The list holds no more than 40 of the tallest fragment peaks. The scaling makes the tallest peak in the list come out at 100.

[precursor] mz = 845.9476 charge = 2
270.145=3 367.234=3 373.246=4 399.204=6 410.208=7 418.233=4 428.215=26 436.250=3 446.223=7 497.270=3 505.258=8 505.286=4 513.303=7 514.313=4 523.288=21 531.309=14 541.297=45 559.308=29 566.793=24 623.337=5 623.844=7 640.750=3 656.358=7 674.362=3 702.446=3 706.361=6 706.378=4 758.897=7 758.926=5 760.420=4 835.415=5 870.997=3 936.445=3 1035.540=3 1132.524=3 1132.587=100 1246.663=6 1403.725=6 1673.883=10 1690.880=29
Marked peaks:
| m/z | ion |
|---|---|
| 706.38 | y6 |
| 835.42 | y7 |
| 936.45 | y8 |
| 1035.54 | y9 |
| 1132.59 | y10 |
| 566.79 | y10²⁺ |
| 623.34 | y11²⁺ |
| 1403.73 | y13 |
| 758.93 | y14²⁺ |
| 446.22 | b5 |
| 559.31 | b6 |
| 656.36 | b7 |
| 270.15 | b3-H2O |
| 428.22 | b5-H2O |
| 541.30 | b6-H2O |
| 1690.88 | parent |
| 623.84 | y11²⁺ iso1 |
Candidate: SSIGTLPVTETVTETR, very strong, 99%
Elemental formula: C71H123N19O28 | Calculated monoisotopic mass: 1689.8785 Da | Precursor error: +1.3 ppm | Backbone bonds with an ion: 8 of 15 | Source protein: Proton/sodium-glutamate symport protein (CCNA_01161, A0A0H3C8S5) | Position in protein: 291-306

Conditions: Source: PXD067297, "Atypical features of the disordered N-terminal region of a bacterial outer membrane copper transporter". This one is from Caulobacter vibrioides NA1000. Experimental condition: strain: NA1000; medium: PYE. The protein sample was treated with trypsin for digestion. Recorded on timsTOF Pro.